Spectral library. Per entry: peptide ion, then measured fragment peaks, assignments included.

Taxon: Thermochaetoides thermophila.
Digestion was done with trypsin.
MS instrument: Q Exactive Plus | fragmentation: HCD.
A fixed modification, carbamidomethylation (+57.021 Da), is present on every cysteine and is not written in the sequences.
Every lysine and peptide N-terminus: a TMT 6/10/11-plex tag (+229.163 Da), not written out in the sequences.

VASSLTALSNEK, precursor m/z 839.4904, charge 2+
x=120.081 y=0.04,
x=173.149 y=0.07,
x=173.464 y=0.07,
x=186.152 y=0.04,
x=188.159 y=0.04,
x=229.166 y=0.04,
x=230.169 y=1.00 <tag ion>,
x=248.180 y=0.10,
x=301.242 y=0.29 <a1>,
x=329.237 y=0.57 <b1>,
x=372.280 y=0.05 <a2>,
x=376.274 y=0.51 <y1>,
x=400.274 y=0.35 <b2>,
x=459.312 y=0.04 <a3>,
x=487.306 y=0.29 <b3>,
x=505.317 y=0.17 <y2>,
x=546.343 y=0.05 <a4>,
x=556.332 y=0.05 <b4-H2O>,
x=574.339 y=0.32 <b4>,
x=586.309 y=0.04,
x=619.360 y=0.19 <y3>,
x=659.428 y=0.11 <a5>,
x=669.413 y=0.06 <b5-H2O>,
x=687.423 y=0.32 <b5>,
x=706.392 y=0.53 <y4>,
x=760.475 y=0.04 <a6>,
x=770.461 y=0.05 <b6-H2O>,
x=788.470 y=0.35 <b6>,
x=815.475 y=0.04,
x=816.985 y=0.05,
x=817.481 y=0.11,
x=819.105 y=0.05,
x=819.478 y=0.31 <y5>,
x=824.453 y=0.05,
x=824.475 y=0.05,
x=824.781 y=0.15,
x=824.988 y=0.04,
x=825.115 y=0.11,
x=825.447 y=0.06,
x=830.486 y=0.43 <precursor-H2O^2>,
x=830.984 y=0.49 <precursor-NH3^2>,
x=833.107 y=0.04,
x=833.441 y=0.15,
x=833.776 y=0.08,
x=859.507 y=0.34 <b7>,
x=890.512 y=0.31 <y6>,
x=901.433 y=0.03,
x=972.591 y=0.30 <b8>,
x=991.560 y=0.40 <y7>,
x=1059.624 y=0.11 <b9>,
x=1104.644 y=0.17 <y8>,
x=1173.675 y=0.06 <b10>,
x=1191.675 y=0.20 <y9>,
x=1278.708 y=0.27 <y10>,
x=1302.709 y=0.13 <b11>,
x=1320.728 y=0.07,
x=1349.746 y=0.42 <y11>,
x=1448.813 y=0.11,
x=1503.820 y=0.05,
x=1504.842 y=0.05,
x=1519.847 y=0.04,
x=1520.849 y=0.22,
x=1521.852 y=0.28,
x=1522.856 y=0.32
Confidence in the match: high

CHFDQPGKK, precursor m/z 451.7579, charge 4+
x=110.071 y=0.09 <imm H>,
x=120.080 y=0.44 <imm F>,
x=173.149 y=0.02,
x=173.467 y=0.04,
x=204.631 y=0.02,
x=230.170 y=0.17 <tag ion>,
x=237.167 y=0.03,
x=248.180 y=0.09,
x=249.634 y=0.03,
x=250.135 y=0.49,
x=263.102 y=0.04 <int FD>,
x=264.133 y=0.16 <b2^2>,
x=296.540 y=0.06 <y4^3>,
x=323.669 y=0.06,
x=337.667 y=0.05 <b3^2>,
x=362.205 y=0.05 <a1>,
x=376.274 y=0.14 <y1>,
x=390.200 y=0.21 <b1>,
x=395.180 y=0.43 <b4^2>,
x=395.278 y=0.02,
x=395.780 y=0.18 <y3^2>,
x=403.694 y=0.09,
x=436.250 y=0.04,
x=443.805 y=0.09,
x=444.306 y=1.00 <y4^2>,
x=445.211 y=0.03,
x=447.253 y=0.03 <precursor-H2O^4>,
x=447.501 y=0.06 <precursor-NH3^4>,
x=447.751 y=0.04 <precursor-NH3^4 isotope>,
x=459.209 y=0.06 <b5^2>,
x=470.306 y=0.02,
x=473.327 y=0.07,
x=499.264 y=0.13 <a2>,
x=499.327 y=0.08,
x=499.823 y=0.32 <y5-NH3^2>,
x=508.336 y=0.15 <y5^2>,
x=513.323 y=0.02,
x=522.318 y=0.05,
x=526.254 y=0.03,
x=526.337 y=0.02,
x=527.258 y=0.58 <b2>,
x=548.331 y=0.02,
x=557.336 y=0.05 <y6-NH3^2>,
x=565.348 y=0.02,
x=565.849 y=0.22 <y6^2>,
x=599.380 y=0.04,
x=635.439 y=0.03,
x=636.437 y=0.03,
x=639.383 y=0.05 <y7^2>,
x=658.446 y=0.02,
x=674.326 y=0.02 <b3>,
x=730.481 y=0.06,
x=731.485 y=0.07,
x=732.490 y=0.12,
x=733.489 y=0.18,
x=789.354 y=0.18 <b4>,
x=841.516 y=0.02,
x=842.516 y=0.03,
x=843.524 y=0.05,
x=844.520 y=0.07,
x=887.606 y=0.02 <y4>,
x=917.413 y=0.03 <b5>,
x=975.574 y=0.03,
x=976.574 y=0.04
Confidence in the match: high

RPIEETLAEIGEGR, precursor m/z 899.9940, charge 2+
x=100.003 y=0.08,
x=100.054 y=0.09,
x=100.058 y=0.07,
x=110.071 y=0.05,
x=146.060 y=0.05,
x=149.538 y=0.05,
x=149.544 y=0.08,
x=149.550 y=0.08,
x=149.558 y=0.20,
x=149.564 y=0.07,
x=149.571 y=0.06,
x=149.577 y=0.04,
x=159.091 y=0.07,
x=173.462 y=0.04,
x=173.472 y=0.06,
x=175.118 y=0.11 <y1>,
x=230.169 y=0.22 <tag ion>,
x=232.140 y=0.19 <y2>,
x=237.086 y=0.06,
x=248.180 y=0.17,
x=343.253 y=0.07,
x=344.248 y=0.29,
x=369.244 y=0.05,
x=376.274 y=0.07,
x=386.270 y=0.33 <b1>,
x=429.227 y=0.08,
x=466.804 y=0.06,
x=531.286 y=0.13 <y5>,
x=566.787 y=0.06,
x=570.334 y=0.04 <b8^2>,
x=571.852 y=0.06,
x=572.353 y=0.12,
x=634.854 y=0.10 <b9^2>,
x=691.394 y=0.04 <b10^2>,
x=717.343 y=0.19,
x=725.453 y=0.05 <b4>,
x=728.368 y=0.07,
x=776.894 y=0.04,
x=777.398 y=0.05,
x=781.868 y=0.04,
x=784.433 y=0.05 <b12^2>,
x=821.936 y=0.05,
x=844.450 y=0.04 <y8>,
x=854.490 y=0.04 <b5>,
x=857.444 y=0.09,
x=869.979 y=0.15,
x=877.981 y=0.09,
x=882.973 y=0.05,
x=890.988 y=0.12 <precursor-H2O^2>,
x=891.483 y=1.00 <precursor-NH3^2>,
x=932.604 y=0.04,
x=945.501 y=0.08 <y9>,
x=1004.516 y=0.05,
x=1074.540 y=0.08 <y10>,
x=1104.581 y=0.04,
x=1132.574 y=0.08,
x=1240.706 y=0.05 <a9>,
x=1268.700 y=0.16 <b9>,
x=1357.684 y=0.04,
x=1358.671 y=0.04,
x=1413.719 y=0.53 <y13>,
x=1433.678 y=0.06,
x=1455.726 y=0.04,
x=1567.850 y=0.08 <b12>
Confidence in the match: high

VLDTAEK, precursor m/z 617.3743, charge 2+
x=110.071 y=0.19,
x=120.080 y=0.05,
x=136.075 y=0.04,
x=173.149 y=0.06,
x=173.464 y=0.19,
x=173.474 y=0.06,
x=175.118 y=0.05,
x=176.159 y=0.05,
x=188.159 y=0.04,
x=204.133 y=0.08,
x=230.169 y=0.93 <tag ion>,
x=248.180 y=0.53,
x=270.108 y=0.13,
x=301.242 y=0.25 <a1>,
x=303.201 y=0.04,
x=329.238 y=0.47 <b1>,
x=376.274 y=0.41 <y1>,
x=384.150 y=0.07,
x=386.212 y=0.05,
x=420.896 y=0.06,
x=433.296 y=0.09,
x=442.322 y=0.22 <b2>,
x=454.583 y=0.04,
x=463.580 y=0.22,
x=463.915 y=0.07,
x=500.300 y=0.05,
x=501.276 y=0.06,
x=501.945 y=0.05,
x=505.317 y=0.19 <y2>,
x=557.348 y=0.73 <b3>,
x=576.354 y=0.15 <y3>,
x=585.884 y=0.08,
x=595.381 y=0.47,
x=604.387 y=0.06,
x=608.371 y=0.52 <precursor-H2O^2>,
x=621.333 y=0.15,
x=630.837 y=0.07,
x=658.396 y=0.14 <b4>,
x=677.401 y=0.76 <y4>,
x=694.867 y=0.09,
x=697.389 y=0.04,
x=719.415 y=0.05,
x=729.433 y=0.11 <b5>,
x=737.914 y=0.05,
x=751.408 y=0.05,
x=759.462 y=0.04,
x=786.928 y=0.06,
x=792.429 y=0.40 <y5>,
x=832.493 y=0.06,
x=851.951 y=0.04,
x=858.473 y=0.24 <b6>,
x=876.487 y=0.12,
x=879.959 y=0.12,
x=905.512 y=0.71 <y6>,
x=994.574 y=0.05,
x=1004.581 y=0.24,
x=1034.634 y=0.05,
x=1035.623 y=0.06,
x=1058.601 y=0.12,
x=1061.613 y=0.13,
x=1074.614 y=0.04,
x=1075.617 y=0.30,
x=1076.618 y=1.00,
x=1078.625 y=0.94
Confidence in the match: high